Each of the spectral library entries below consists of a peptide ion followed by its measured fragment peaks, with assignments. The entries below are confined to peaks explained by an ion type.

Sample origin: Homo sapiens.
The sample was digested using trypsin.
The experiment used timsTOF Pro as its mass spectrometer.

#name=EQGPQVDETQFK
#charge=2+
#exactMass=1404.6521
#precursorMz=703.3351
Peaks
1) 283.141 / 12 int QGP
2) 294.181 / 12 y2
3) 411.198 / 17 int QGPQ
4) 422.241 / 7 y3
5) 522.234 / 21 b5-H2O
6) 523.294 / 18 y4
7) 537.762 / 17 y9-NH3++
8) 546.279 / 15 y9++
9) 566.273 / 24 y10-NH3++
10) 574.782 / 24 y10++
11) 621.296 / 13 b6-H2O
12) 622.285 / 8 b6-NH3
13) 630.307 / 8 y11-NH3++
14) 652.333 / 27 y5
15) 694.821 / 7 precursor-NH3++
16) 736.322 / 7 b7-H2O
17) 767.359 / 100 y6
18) 849.393 / 7 y7-NH3
19) 866.426 / 43 y7
20) 977.461 / 20 y8-NH3
21) 1091.540 / 12 y9
22) 1148.558 / 40 y10
Posterior probability: 0.99

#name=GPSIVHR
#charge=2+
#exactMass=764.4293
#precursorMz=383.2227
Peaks
1) 224.105 / 3 b3-H2O
2) 237.136 / 2 int VH
3) 242.114 / 4 b3
4) 295.151 / 14 y2-NH3
5) 312.179 / 12 y2
6) 350.219 / 1 int IVH
7) 354.713 / 2 y6++
8) 394.220 / 7 y3-NH3
9) 411.248 / 43 y3
10) 436.258 / 1 b5-H2O
11) 437.252 / 4 int SIVH
12) 507.305 / 4 y4-NH3
13) 524.331 / 35 y4
14) 593.351 / 5 y5-H2O
15) 594.341 / 10 y5-NH3
16) 611.363 / 100 y5
17) 708.416 / 1 y6
Posterior probability: 0.99

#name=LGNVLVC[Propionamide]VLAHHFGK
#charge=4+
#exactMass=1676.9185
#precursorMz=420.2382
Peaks
1) 285.158 / 27 b3
2) 356.233 / 19 a4
3) 373.193 / 15 int VC[Propionamide]V
4) 384.224 / 50 b4
5) 405.220 / 14 y7++
6) 470.253 / 13 y4-H2O
7) 488.264 / 100 y4
8) 497.307 / 12 b5
9) 533.273 / 15 y9-NH3++
10) 596.379 / 17 b6
11) 625.329 / 29 y5
12) 696.359 / 25 y6
13) 809.451 / 35 y7
14) 908.515 / 42 y8
Posterior probability: 0.99

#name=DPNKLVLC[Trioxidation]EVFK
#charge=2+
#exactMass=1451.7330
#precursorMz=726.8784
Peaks
1) 294.183 / 65 y2
2) 340.200 / 11 int PNK
3) 393.252 / 73 y3
4) 394.130 / 12 int LC[Trioxidation]E
5) 437.217 / 12 b4-H2O
6) 455.228 / 33 b4
7) 522.296 / 41 y4
8) 550.309 / 25 b5-H2O
9) 551.277 / 15 b5-NH3
10) 552.352 / 26 int PNKLV
11) 555.307 / 10 y9-NH3++
12) 568.309 / 52 b5
13) 639.390 / 11 a6
14) 650.358 / 8 b6-NH3
15) 667.380 / 100 b6
16) 669.358 / 22 y11++
17) 673.290 / 93 y5
18) 763.439 / 22 b7-NH3
19) 780.462 / 78 b7
20) 786.374 / 48 y6
21) 885.437 / 33 y7
22) 1060.486 / 9 b9
23) 1159.561 / 17 b10
Posterior probability: 0.90

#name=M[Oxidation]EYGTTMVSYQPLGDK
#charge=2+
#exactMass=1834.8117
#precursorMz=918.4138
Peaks
1) 277.088 / 13 b2
2) 440.152 / 30 b3
3) 529.293 / 100 y5
4) 657.357 / 16 y6
5) 681.261 / 14 b6-H2O
6) 820.416 / 13 y7
7) 830.309 / 22 b7
8) 907.447 / 17 y8
9) 1137.552 / 17 y10
Posterior probability: 0.99

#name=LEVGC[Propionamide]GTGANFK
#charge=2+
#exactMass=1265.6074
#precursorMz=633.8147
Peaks
1) 215.142 / 12 a2
2) 243.137 / 27 b2
3) 408.228 / 6 y3
4) 454.211 / 5 y9-H2O++
5) 479.262 / 8 y4
6) 512.749 / 6 y10++
7) 536.284 / 26 y5
8) 619.315 / 4 y6-H2O
9) 637.332 / 30 y6
10) 677.322 / 5 y7-NH3
11) 694.353 / 59 y7
12) 868.395 / 28 y8
13) 907.402 / 5 y9-H2O
14) 925.420 / 100 y9
15) 1024.491 / 59 y10
Posterior probability: 0.99